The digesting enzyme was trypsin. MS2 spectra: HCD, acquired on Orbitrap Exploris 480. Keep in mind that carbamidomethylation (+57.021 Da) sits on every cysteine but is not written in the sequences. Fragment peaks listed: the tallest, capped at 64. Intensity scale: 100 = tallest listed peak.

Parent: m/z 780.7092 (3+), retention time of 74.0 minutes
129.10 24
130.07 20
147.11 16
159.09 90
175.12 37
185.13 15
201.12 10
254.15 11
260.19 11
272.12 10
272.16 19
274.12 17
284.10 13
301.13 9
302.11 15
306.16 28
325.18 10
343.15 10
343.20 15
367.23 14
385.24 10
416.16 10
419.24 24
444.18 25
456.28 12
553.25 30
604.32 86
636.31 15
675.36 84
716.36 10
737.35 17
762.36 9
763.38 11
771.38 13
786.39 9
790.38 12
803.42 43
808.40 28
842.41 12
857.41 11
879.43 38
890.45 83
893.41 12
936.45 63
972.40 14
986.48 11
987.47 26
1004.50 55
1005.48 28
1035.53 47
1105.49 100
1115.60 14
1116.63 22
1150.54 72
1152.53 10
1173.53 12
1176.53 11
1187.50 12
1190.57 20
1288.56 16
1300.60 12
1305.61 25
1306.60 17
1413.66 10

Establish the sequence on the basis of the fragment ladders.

The precursor ion at m/z 780.7092 carries charge 3+, so its neutral mass is 2339.106 Da.

y-ion ladder, read starting at the C-terminus, from H2O plus a proton (19.018):
y1 175.12: +156.10 = R
y2 306.16: +131.04 = M
y3 419.24: +113.08 = L/I
y5 604.32: +185.08 = a gap that fits A + N, or G + Q (order open)
y6 675.36: +71.04 = A
y7 803.42: +128.06 = Q
y8 890.45: +87.03 = S
y9 1004.50: +114.05 = N
y10 1190.57: +186.07 = W
y11 1305.61: +115.04 = D
End of the y ladder to MH+: 1034.50 = unidentified residues

Series: b; read from: N-terminus; start: a proton (1.007):
b2 185.13: +184.12 = a gap that fits A + L/I (order open)
b(n) 636.31: +451.18 = unidentified residues
b(n) 737.35: +101.04 = T
b(n) 808.40: +71.05 = A
b(n) 879.43: +71.03 = A
b(n) 936.45: +57.02 = G
b(n) 1035.53: +99.08 = V
b(n) 1150.54: +115.01 = D

So far the sequence reads (184.12 Da)(451.18 Da)TAAGVDWNSQA(185.08 Da)LMR, with masses in place of the unread parts. Each L may be isoleucine.

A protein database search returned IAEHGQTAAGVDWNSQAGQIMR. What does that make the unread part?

184.12: IA, 184.121 by calculation
451.18: EHGQ, 451.182 by calculation
185.08: GQ, 185.080 by calculation
Whole peptide: calculated 2339.108 Da, measured 2339.106.

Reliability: 0.99
Matched peaks:
  159.09 Imm-W
  175.12 y1
  185.13 b2
  272.12 internal GVD
  274.12 internal DW-CO
  302.11 internal DW
  306.16 y2
  416.16 internal DWN
  419.24 y3
  604.32 y5
  636.31 b6
  675.36 y6
  737.35 b7
  786.39 y7-NH3
  790.38 b8-H2O
  803.42 y7
  808.40 b8
  879.43 b9
  890.45 y8
  936.45 b10
  986.48 y9-H2O
  987.47 y9-NH3
  1004.50 y9
  1005.48 y19-NH3++
  1035.53 b11
  1105.49 y21-NH3++
  1150.54 b12
  1173.53 y10-NH3
  1190.57 y10
  1288.56 y11-NH3
  1305.61 y11